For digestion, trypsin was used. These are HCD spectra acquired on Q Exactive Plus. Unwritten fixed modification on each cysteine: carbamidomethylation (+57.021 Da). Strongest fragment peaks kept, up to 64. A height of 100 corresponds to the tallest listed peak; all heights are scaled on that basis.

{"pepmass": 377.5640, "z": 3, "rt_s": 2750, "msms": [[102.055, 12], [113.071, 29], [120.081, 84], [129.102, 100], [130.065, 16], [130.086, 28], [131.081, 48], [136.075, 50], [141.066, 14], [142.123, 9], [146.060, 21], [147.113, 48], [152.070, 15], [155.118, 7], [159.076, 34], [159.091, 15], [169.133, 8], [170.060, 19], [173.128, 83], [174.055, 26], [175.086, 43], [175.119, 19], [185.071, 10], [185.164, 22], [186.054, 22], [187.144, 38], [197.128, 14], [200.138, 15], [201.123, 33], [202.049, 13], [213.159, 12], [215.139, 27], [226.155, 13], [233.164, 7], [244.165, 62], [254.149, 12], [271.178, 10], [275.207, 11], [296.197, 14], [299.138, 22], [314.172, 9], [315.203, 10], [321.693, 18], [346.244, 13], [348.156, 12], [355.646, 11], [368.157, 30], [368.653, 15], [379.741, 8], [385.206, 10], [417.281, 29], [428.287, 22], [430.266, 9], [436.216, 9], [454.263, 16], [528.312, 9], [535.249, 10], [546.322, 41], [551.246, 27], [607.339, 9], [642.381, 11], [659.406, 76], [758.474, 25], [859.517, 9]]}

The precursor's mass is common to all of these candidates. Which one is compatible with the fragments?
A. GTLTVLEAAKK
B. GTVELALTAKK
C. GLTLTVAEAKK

(A)
Matched fragment ions of the b and y series: 11 for A, 4 for B and 6 for C.

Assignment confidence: confident
Peak identities: y1 (147.113), y2 (275.207), y3 (346.244), y4 (417.281), y5 (546.322), y6 (659.406), y7 (758.474), y7 2+ (379.741), y8 (859.517), y8 2+ (430.266), b2 (159.076), y1-H2O (129.102), y1-NH3 (130.086), y5-H2O (528.312), y6-NH3 (642.381), y6-NH3 2+ (321.693), b2-H2O (141.066), b3-H2O (254.149), b5-H2O (454.263), a2 (131.081), a3 (244.165), internal AAK (271.178), internal LEA (314.172), internal LEAA (385.206), immonium E (102.055)